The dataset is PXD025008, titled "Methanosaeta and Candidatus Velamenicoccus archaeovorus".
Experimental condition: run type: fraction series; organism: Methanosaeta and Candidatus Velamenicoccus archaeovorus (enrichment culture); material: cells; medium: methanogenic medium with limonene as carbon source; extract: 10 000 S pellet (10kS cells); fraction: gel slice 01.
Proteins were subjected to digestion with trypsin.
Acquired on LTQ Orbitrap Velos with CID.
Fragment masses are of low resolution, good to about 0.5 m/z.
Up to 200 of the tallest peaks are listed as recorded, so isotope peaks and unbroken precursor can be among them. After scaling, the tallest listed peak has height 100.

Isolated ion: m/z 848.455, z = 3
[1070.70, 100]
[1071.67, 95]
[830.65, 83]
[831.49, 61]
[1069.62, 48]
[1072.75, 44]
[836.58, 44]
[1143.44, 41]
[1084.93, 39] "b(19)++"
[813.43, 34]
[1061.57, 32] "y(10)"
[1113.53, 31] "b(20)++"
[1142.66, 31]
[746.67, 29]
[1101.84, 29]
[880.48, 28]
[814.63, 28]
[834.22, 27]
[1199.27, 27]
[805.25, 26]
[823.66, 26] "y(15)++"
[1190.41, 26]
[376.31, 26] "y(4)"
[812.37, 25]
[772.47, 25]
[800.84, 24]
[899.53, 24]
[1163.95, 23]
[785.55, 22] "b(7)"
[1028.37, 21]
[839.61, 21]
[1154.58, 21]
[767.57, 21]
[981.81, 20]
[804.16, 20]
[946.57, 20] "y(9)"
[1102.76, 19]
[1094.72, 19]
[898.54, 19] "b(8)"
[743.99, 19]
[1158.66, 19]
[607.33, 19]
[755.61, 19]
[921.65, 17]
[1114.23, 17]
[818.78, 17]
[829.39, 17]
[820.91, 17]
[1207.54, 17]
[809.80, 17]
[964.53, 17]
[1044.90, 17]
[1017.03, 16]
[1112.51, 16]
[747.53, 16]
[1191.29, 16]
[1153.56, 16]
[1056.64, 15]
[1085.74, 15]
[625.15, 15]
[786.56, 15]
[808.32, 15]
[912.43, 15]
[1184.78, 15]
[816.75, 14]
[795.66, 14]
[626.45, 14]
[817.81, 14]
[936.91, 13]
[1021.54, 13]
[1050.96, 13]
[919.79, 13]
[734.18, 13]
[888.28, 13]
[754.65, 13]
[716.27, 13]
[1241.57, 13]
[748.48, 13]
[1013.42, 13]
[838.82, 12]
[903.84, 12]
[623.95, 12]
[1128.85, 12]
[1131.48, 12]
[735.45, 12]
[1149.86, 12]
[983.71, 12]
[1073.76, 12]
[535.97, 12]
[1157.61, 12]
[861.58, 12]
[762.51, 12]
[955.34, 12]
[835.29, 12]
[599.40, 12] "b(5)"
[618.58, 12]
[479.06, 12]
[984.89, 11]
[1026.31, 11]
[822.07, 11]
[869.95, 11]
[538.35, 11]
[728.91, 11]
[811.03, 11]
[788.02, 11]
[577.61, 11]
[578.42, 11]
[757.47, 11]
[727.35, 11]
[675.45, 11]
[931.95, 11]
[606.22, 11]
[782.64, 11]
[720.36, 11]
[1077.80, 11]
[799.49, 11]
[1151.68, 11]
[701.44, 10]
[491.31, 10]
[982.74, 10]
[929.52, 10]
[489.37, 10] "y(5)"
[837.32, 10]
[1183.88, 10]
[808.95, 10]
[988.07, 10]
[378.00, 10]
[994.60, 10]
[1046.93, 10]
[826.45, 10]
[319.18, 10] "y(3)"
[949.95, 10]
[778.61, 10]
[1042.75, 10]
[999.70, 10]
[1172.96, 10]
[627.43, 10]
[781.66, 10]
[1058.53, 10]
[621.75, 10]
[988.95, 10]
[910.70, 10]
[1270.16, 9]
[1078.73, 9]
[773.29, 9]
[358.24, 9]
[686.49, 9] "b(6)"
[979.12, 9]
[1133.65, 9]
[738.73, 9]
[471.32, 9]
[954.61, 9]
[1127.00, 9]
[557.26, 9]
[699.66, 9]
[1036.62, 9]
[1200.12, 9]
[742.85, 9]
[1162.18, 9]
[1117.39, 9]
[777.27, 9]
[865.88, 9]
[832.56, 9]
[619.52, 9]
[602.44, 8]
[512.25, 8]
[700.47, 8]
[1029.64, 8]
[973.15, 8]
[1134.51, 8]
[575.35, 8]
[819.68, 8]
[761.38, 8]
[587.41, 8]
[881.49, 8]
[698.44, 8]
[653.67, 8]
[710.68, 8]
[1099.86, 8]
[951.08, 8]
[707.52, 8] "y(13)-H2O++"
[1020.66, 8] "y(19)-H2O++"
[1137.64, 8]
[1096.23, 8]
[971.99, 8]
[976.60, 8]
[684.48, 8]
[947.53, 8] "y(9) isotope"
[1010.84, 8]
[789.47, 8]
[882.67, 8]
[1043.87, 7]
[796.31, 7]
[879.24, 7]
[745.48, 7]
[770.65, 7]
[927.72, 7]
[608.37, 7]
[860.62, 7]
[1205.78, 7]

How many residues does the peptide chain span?
23 residues in total.

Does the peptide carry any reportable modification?
No, none.

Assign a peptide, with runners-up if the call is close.
IQDEISVITLELQDVTQELGTAK
Confidence: 0.99

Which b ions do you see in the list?
b5, b6, b7, b8, b19 and b20.

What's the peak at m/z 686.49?
mz=686.49; ion=b(6); description=the first 6 residues (IQDEIS), charge 1+

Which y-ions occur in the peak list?
y3, y4, y5, y9, y10 and y15.

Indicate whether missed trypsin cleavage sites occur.
Zero.